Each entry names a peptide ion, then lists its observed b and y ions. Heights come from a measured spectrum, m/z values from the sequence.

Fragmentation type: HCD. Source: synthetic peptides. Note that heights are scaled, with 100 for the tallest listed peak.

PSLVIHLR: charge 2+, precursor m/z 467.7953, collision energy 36
175.119 40 y1
185.092 41 b2
269.677 3 y4^2+
288.203 13 y2
298.176 21 b3
319.211 2 y5^2+
397.245 6 b4
425.262 31 y3
538.346 66 y4
637.414 66 y5
750.498 48 y6
837.531 100 y7

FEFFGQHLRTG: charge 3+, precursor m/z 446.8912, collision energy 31
277.118 51 b2
292.169 27 y5^2+
333.188 34 y3
356.198 3 y6^2+
384.709 47 y7^2+
446.272 92 y4
458.243 96 y8^2+
531.778 93 y9^2+
583.331 77 y5
596.299 19 y10^2+
711.390 12 y6
768.411 100 y7
915.480 31 y8

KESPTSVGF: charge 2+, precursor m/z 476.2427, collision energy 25
166.086 60 y1
223.108 100 y2
258.145 2 b2
322.176 7 y3
345.177 10 b3
365.193 2 b7^2+
393.703 6 b8^2+
409.208 2 y4
442.230 2 b4
543.277 8 b5
607.309 9 y6
630.309 33 b6
694.341 4 y7
729.378 91 b7
786.399 46 b8